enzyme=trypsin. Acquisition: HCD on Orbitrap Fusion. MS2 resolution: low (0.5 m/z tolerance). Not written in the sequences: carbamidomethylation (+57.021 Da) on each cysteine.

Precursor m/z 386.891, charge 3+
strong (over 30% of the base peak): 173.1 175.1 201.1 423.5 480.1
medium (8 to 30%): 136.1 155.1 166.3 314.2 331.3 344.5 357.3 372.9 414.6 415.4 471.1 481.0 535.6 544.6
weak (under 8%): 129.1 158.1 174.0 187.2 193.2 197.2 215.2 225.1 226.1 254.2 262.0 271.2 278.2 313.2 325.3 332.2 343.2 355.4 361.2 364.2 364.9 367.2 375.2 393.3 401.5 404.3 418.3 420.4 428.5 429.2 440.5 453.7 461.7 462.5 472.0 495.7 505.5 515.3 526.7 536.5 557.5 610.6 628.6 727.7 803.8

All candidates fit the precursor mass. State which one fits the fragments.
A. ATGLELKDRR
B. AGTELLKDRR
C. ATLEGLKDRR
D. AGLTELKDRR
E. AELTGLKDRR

The answer is AELTGLKDRR, option E. How many b and y ions does each candidate match? 10 for A, 10 for B, 11 for C, 11 for D and 14 for E.

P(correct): 0.99
Labelled peaks:
166.3: y2²⁺
173.1: a2
175.1: y1
201.1: b2
314.2: b3 or y2-NH3
331.3: y2
344.5: y5²⁺
357.3: b7²⁺
372.9: y6²⁺
414.6: b8²⁺ or y7-H2O²⁺
423.5: y7²⁺
471.1: y8-H2O²⁺ or y8-NH3²⁺
480.1: y8²⁺
535.6: y9-H2O²⁺
544.6: y9²⁺